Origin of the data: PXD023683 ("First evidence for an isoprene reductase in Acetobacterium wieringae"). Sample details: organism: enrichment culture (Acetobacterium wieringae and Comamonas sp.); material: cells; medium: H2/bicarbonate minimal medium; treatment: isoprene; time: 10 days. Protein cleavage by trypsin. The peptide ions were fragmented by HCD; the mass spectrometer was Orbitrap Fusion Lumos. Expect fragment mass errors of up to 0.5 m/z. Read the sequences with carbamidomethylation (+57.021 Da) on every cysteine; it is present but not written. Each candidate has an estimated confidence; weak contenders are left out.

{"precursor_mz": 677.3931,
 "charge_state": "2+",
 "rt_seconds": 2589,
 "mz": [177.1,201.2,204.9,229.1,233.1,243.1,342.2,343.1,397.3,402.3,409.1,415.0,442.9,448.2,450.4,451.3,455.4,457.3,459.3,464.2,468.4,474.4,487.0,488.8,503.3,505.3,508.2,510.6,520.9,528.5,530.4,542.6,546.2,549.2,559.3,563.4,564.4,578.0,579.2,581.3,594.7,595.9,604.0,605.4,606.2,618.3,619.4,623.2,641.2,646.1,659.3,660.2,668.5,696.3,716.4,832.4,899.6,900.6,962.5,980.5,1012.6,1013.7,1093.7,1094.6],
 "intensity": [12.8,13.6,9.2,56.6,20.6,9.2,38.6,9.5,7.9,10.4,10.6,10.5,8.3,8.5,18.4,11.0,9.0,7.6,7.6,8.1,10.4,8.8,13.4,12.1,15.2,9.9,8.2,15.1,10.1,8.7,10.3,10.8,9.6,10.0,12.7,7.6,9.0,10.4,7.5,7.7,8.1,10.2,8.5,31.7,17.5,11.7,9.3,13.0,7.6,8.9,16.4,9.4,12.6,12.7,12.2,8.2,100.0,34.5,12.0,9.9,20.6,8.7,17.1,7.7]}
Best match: VEILPALDLWGK
Assignment confidence: very high
Chemical formula: C65H104N14O17 | Theoretical neutral mass: 1352.7704 Da | Explained intensity: 43% | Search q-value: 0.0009 | Observed mass: 1352.772 Da | Residues the ladder does not order: V1-E2, P5-A6, L9-K12
Peak identities:
- 201.2: a2
- 229.1: b2
- 342.2: b3
- 450.4: y8++
- 455.4: b4
- 503.3: y4
- 563.4: y10++
- 605.4: b6-H2O
- 618.3: y5
- 623.2: b6
- 668.5: precursor-H2O++
- 899.6: y8
- 900.6: y8 M+1
- 1012.6: y9
- 1013.7: y9 M+1